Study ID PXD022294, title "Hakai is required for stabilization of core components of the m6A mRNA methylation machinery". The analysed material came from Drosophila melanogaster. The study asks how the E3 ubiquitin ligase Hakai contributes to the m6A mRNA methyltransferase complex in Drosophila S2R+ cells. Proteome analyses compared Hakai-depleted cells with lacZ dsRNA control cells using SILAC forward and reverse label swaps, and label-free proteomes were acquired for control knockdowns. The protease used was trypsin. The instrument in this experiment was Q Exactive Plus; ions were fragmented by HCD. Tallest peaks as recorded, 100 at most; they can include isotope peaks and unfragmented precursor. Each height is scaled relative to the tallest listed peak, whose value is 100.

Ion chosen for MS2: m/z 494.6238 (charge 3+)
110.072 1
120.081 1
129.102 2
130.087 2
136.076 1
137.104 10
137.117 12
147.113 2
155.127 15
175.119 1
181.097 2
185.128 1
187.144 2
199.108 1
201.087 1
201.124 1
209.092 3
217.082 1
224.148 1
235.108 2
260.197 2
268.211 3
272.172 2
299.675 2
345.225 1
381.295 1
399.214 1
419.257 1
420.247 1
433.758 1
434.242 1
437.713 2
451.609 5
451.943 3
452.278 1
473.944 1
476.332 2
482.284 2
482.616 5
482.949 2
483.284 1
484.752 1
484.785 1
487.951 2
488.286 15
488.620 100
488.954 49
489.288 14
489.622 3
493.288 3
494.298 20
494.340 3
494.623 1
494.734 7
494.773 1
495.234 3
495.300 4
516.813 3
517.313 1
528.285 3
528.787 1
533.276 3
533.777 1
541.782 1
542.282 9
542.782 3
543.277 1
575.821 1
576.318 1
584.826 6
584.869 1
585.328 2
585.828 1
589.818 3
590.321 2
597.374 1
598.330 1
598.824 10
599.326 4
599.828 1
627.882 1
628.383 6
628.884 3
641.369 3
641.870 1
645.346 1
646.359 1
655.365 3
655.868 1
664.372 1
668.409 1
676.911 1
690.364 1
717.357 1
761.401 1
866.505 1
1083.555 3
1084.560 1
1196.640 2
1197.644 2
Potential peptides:
1. EPSK(+8)R(+10)PTASELLK(+8)	0.99
PTMs: a heavy SILAC label on K4, a heavy SILAC label on R5 and a heavy SILAC label on K13
Monoisotopic mass: 1480.8460 Da
Intensity explained: 66%
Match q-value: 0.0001
Protein: non-specific serine/threonine protein kinase (fray, A0A126GUV7)
Residues: 451-463
Precursor neutral mass: 1480.850 Da
Fragment annotation: 488.620 is parent-H2O^3+ | 488.954 is parent-H2O^3+ 13C | 155.127 is y1 | 489.288 is parent-H2O^3+ 13C2 | 137.117 is y1-H2O | 598.824 is b11-H2O^2+ | 542.282 is b10-H2O^2+ | 628.383 is y11^2+ | 451.609 is y12^3+ | 599.326 is b11-H2O^2+ 13C | 542.782 is b10-H2O^2+ 13C | 489.622 is parent-H2O^3+ 13C3 | 628.884 is y11^2+ 13C | 451.943 is y12^3+ 13C | 1083.555 is b10-H2O | 209.092 is b2-H2O | 268.211 is y2 | 655.365 is b12-H2O^2+ | 516.813 is y9^2+ | 1196.640 is b11-H2O | 299.675 is b5-H2O^2+ | 1197.644 is b11-H2O 13C | 1084.560 is b10-H2O 13C | 655.868 is b12-H2O^2+ 13C | 584.869 is y10^2+ | 419.257 is y11^3+ | 199.108 is a2 | 597.374 is y5 | 676.911 is y12^2+ | 381.295 is y3 | 517.313 is y9^2+ 13C | 668.409 is y6 | 664.372 is b12^2+ | 224.148 is int. SK(+8) | 433.758 is y8^2+ | 494.623 is parent^3+ | 452.278 is y12^3+ 13C2 | 866.505 is y8 | 217.082 is int. SE | 599.828 is b11-H2O^2+ 13C2 | 399.214 is b7-NH3^2+ | 434.242 is b8-H2O^2+